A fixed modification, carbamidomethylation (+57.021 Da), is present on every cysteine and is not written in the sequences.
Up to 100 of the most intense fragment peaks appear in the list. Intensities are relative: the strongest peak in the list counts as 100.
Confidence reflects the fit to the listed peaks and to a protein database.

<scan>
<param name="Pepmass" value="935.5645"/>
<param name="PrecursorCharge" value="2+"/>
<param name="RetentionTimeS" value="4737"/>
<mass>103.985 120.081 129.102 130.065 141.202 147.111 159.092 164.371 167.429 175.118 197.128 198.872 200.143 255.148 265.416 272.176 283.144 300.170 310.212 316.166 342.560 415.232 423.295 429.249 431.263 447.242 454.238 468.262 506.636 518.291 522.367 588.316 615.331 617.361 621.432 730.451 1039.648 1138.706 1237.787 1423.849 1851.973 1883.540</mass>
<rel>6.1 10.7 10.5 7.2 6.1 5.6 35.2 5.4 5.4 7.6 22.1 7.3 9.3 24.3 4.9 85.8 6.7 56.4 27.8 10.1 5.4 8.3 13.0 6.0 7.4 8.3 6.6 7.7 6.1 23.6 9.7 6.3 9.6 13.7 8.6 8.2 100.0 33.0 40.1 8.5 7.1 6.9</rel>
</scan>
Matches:
* WLFSVVVPVLIVSNGLK: confident
Mods: none | Molecular formula: C92H148N20O21 | Calculated monoisotopic mass: 1869.1128 Da | Precursor mass error: +0.9 ppm | Source protein: Transmembrane protein 19 (TMEM19, Q96HH6) | Location: 54-70 | Organism: Homo sapiens | Observed mass: 1869.114 Da
Fragment ions:
imm. F	120.081
y1-H2O	129.102
y1	147.111
imm. W	159.092
internal-VP	197.128
a2	272.176
b2	300.170
internal-PVL	310.212
internal-PVLI	423.295
y4	431.263
b3	447.242
y5	518.291
internal-PVLIV	522.367
b5-H2O	615.331
y6	617.361
y7	730.451
y10	1039.648
y11	1138.706
y12	1237.787

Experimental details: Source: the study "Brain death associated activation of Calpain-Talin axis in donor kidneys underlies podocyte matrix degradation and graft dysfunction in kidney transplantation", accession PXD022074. This sample is of Homo sapiens origin. Sample details: run type: fraction series; material: kidney cortex biopsy, pooled; fraction: gel slice 18. For digestion, trypsin was used. Acquisition was done on Q Exactive HF.